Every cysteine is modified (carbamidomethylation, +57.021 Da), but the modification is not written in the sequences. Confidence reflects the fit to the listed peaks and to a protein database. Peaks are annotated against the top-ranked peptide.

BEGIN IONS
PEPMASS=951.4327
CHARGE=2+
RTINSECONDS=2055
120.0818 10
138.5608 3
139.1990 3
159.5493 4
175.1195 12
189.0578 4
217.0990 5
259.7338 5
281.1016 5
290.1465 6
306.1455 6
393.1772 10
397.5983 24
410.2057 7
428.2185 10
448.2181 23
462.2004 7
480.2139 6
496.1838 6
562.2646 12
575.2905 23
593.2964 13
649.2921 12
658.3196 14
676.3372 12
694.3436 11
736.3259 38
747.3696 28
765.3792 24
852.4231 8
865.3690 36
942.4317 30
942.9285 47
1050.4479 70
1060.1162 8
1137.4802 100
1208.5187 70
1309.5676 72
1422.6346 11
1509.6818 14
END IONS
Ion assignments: y1 +R at 175.1195, y2 +D at 290.1465, y4 +GT at 448.2181, y5 +N at 562.2646, y6 +S at 649.2921, y7 +S at 736.3259, y8 +E at 865.3690, y10 +GQ at 1050.4479, y11 +S at 1137.4802, y12 +A at 1208.5187, y13 +T at 1309.5676, y15 +SL at 1509.6818, b3 +FSA at 306.1455, b4 +S at 393.1772, b5 +S at 480.2139, b6 +L at 593.2964, b7 +T at 694.3436, b8 +A at 765.3792, b2-H2O at 217.0990, b5-H2O at 462.2004, b6-H2O at 575.2905, b7-H2O at 676.3372, b8-H2O at 747.3696, precursor-H2O^2 at 942.4317, immonium F at 120.0818, precursor-H2O^2 isotope at 942.9285
Proposed sequence: FSASSLTASGQESSNGTDR
ID confidence: 99%
Runners-up: -
Mods: none
Chemical formula: C75H120N24O34
Calculated mass: 1900.8399 Da
Error: +5.8 ppm
Intensity explained: 86%
Species: Homo sapiens
Observed mass: 1900.851 Da
Order not shown by the fragments: F1-A3, G10-Q11, G16-T17

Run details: The sample comes from Homo sapiens. The proteins were cleaved with trypsin. Fragmentation was carried out by HCD.